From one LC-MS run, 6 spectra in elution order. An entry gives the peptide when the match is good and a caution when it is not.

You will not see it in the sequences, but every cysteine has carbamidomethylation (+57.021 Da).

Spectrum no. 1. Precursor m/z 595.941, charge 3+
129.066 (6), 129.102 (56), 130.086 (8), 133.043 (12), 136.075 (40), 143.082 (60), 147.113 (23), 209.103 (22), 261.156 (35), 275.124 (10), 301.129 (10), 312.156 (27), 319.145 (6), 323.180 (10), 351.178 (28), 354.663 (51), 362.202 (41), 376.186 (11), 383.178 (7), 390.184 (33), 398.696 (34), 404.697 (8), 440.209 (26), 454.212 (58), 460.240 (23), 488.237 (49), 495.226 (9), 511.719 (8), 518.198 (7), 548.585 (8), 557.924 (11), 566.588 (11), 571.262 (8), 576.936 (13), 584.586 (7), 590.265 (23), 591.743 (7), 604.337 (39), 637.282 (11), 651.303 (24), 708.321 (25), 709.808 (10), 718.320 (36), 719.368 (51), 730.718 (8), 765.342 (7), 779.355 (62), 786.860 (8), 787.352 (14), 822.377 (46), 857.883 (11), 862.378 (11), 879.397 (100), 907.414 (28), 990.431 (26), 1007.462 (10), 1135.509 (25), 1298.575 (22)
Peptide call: AAAHHYGAQCDK[GG]TNK
Estimated probability: 99%
Modifications: a diglycine remnant of ubiquitin on K12
Identified fragments: 147.113 (y1+), 261.156 (y2+), 362.202 (y3+), 604.337 (y4+), 719.368 (y5+), 879.397 (y6+), 440.209 (y6++), 1007.462 (y7+), 1135.509 (y9+), 1298.575 (y10+), 718.320 (y11++), 786.860 (y12++), 822.377 (y13++), 548.585 (y13+++), 857.883 (y14++), 143.082 (b2+), 351.178 (b4+), 488.237 (b5+), 651.303 (b6+), 708.321 (b7+), 354.663 (b7++), 779.355 (b8+), 390.184 (b8++), 907.414 (b9+), 454.212 (b9++), 591.743 (b11++), 129.102 (y1-H2O+), 130.086 (y1-NH3+), 862.378 (y6-NH3+), 990.431 (y7-NH3+), 495.226 (y7-H2O++), 709.808 (y11-NH3++), 323.180 (a4+), 460.240 (a5+), 590.265 (parent-NH3+++), 129.066 (int(GA)), 209.103 (int(AH)), 275.124 (int(HH)), 301.129 (int(HY)), 133.043 (immonium C(cam)), 136.075 (immonium Y)

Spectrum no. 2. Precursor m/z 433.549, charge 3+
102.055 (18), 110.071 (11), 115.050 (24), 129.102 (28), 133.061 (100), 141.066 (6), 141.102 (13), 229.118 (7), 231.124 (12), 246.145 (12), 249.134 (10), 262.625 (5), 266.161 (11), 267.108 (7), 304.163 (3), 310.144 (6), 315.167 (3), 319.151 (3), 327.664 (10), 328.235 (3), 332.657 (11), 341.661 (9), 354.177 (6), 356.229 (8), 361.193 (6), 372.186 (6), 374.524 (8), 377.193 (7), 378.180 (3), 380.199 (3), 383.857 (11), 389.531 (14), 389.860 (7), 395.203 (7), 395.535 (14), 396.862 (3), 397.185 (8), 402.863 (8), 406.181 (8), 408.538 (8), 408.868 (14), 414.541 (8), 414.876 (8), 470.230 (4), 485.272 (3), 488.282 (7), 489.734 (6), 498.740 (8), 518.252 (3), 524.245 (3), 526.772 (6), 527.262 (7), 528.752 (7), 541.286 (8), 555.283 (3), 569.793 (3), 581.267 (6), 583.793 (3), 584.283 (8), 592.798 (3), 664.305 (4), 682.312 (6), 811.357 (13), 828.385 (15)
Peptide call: KHEEGTEK[GG]LN
Estimated probability: 99%
Modifications: a diglycine remnant of ubiquitin on K8
Identified fragments: 133.061 (y1+), 246.145 (y2+), 488.282 (y3+), 266.161 (b2+), 395.203 (b3+), 524.245 (b4+), 262.625 (b4++), 581.267 (b5+), 682.312 (b6+), 341.661 (b6++), 811.357 (b7+), 406.181 (b7++), 583.793 (b9++), 115.050 (y1-H2O+), 229.118 (y2-NH3+), 249.134 (b2-NH3+), 377.193 (b3-H2O+), 378.180 (b3-NH3+), 664.305 (b6-H2O+), 332.657 (b6-H2O++), 267.108 (int(HE)), 328.235 (int(K[GG]L-CO)), 354.177 (int(EK[GG]-H2O)), 356.229 (int(K[GG]L)), 372.186 (int(EK[GG])), 485.272 (int(EK[GG]L)), 102.055 (immonium E), 110.071 (immonium H)

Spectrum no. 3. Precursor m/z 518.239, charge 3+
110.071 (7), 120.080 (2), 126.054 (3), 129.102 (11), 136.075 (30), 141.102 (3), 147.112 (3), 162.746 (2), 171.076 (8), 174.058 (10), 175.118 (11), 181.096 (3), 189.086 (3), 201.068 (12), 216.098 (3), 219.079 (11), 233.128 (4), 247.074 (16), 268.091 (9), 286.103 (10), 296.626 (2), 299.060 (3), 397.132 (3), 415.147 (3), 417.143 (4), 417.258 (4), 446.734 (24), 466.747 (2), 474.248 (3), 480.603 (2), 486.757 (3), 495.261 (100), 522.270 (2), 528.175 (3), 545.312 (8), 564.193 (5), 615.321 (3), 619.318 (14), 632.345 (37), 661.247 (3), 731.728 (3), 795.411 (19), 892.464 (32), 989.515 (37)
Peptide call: MDSTEPPYSQK[GG]R
Estimated probability: 99%
Modifications: a diglycine remnant of ubiquitin on K11
Identified fragments: 175.118 (y1+), 417.258 (y2+), 545.312 (y3+), 632.345 (y4+), 795.411 (y5+), 892.464 (y6+), 446.734 (y6++), 989.515 (y7+), 495.261 (y7++), 247.074 (b2+), 564.193 (b5+), 661.247 (b6+), 615.321 (y4-NH3+), 417.143 (b4-H2O+), 219.079 (a2+), 171.076 (int(ST-H2O)), 189.086 (int(ST)), 216.098 (int(SQ)), 136.075 (immonium Y)

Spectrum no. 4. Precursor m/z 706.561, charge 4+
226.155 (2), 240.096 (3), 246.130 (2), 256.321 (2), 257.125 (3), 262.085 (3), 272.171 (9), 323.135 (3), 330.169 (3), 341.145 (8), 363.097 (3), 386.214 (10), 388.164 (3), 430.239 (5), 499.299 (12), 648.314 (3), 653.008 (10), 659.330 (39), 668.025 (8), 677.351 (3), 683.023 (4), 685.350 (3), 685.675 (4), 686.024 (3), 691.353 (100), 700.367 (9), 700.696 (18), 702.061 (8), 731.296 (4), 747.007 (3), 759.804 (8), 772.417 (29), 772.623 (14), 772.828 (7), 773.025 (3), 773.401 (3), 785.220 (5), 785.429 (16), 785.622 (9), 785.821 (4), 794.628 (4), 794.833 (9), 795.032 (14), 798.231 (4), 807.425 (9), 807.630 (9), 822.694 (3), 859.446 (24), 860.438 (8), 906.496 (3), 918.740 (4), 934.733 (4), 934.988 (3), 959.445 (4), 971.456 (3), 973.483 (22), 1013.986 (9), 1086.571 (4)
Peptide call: QGATCSDCPKDDK[GG]CLNSLCINPR
Estimated probability: 50%
Competing matches: QGATCSDCPK[GG]DDKCLNSLCINPR, probability 40%
Positional isomers that this scan does not fully resolve.
Identified fragments for the first candidate: 272.171 (y2+), 386.214 (y3+), 499.299 (y4+), 659.330 (y5+), 330.169 (y5++), 772.417 (y6+), 859.446 (y7+), 973.483 (y8+), 1086.571 (y9+), 822.694 (y19+++), 257.125 (b3+), 240.096 (b3-NH3+), 341.145 (b4-NH3+), 702.061 (parent-H2O++++), 363.097 (int(CSD)), 388.164 (int(CLN))

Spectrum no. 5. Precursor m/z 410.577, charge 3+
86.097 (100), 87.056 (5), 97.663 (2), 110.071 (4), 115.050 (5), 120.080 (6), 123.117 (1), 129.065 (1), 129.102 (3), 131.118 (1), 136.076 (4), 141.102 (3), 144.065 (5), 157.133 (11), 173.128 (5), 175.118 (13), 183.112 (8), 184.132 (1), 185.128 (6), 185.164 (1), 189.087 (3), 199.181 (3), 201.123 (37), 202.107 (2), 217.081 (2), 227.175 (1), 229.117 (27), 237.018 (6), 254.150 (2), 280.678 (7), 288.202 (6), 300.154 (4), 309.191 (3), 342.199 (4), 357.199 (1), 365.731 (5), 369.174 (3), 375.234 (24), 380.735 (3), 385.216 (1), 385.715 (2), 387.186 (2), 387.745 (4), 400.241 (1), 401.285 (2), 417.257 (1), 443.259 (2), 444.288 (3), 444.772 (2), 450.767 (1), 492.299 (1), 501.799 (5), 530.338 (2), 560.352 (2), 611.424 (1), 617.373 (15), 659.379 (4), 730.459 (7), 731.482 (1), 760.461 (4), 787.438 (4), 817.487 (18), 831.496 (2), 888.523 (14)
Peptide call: LDLASLK[GG]SIR
Estimated probability: 99%
Modifications: a diglycine remnant of ubiquitin on K7
Identified fragments: 175.118 (y1+), 288.202 (y2+), 375.234 (y3+), 617.373 (y4+), 309.191 (y4++), 730.459 (y5+), 365.731 (y5++), 817.487 (y6+), 888.523 (y7+), 229.117 (b2+), 342.199 (b3+), 400.241 (y6-H2O++), 492.299 (y8-H2O++), 201.123 (a2+), 157.133 (int(LA-CO)), 185.128 (int(LA)), 300.154 (int(DLA)), 387.186 (int(DLAS)), 443.259 (int(SLK[GG])), 86.097 (immonium L/I)

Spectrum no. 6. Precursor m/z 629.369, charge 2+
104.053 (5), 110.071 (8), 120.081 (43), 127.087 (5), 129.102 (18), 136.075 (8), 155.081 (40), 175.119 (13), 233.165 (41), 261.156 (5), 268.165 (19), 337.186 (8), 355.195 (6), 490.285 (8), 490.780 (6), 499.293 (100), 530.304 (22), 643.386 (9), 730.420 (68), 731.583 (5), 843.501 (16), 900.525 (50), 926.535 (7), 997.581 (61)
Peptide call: LFPGLSINIQR
Estimated probability: 99%
Modifications: none
Identified fragments: 175.119 (y1+), 530.304 (y4+), 643.386 (y5+), 730.420 (y6+), 843.501 (y7+), 900.525 (y8+), 997.581 (y9+), 499.293 (y9++), 261.156 (b2+), 490.285 (y9-H2O++), 490.780 (y9-NH3++), 233.165 (a2+), 127.087 (int(PG-CO)), 155.081 (int(PG)), 268.165 (int(PGL)), 355.195 (int(PGLS)), 120.081 (immonium F)

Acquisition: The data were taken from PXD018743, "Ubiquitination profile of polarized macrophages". Sample species: Mus musculus. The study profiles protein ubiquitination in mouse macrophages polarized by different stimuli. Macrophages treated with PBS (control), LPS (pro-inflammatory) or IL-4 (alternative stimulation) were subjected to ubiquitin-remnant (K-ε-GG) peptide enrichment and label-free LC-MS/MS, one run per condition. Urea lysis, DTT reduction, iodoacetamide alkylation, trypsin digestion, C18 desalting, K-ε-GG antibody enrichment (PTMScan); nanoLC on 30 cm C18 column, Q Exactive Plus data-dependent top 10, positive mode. The sample: material: macrophages; treatment: vehicle (PBS); extract: K-ε-GG ubiquitin remnant peptide enrichment. The digestion used trypsin. Precursor fragmentation: HCD.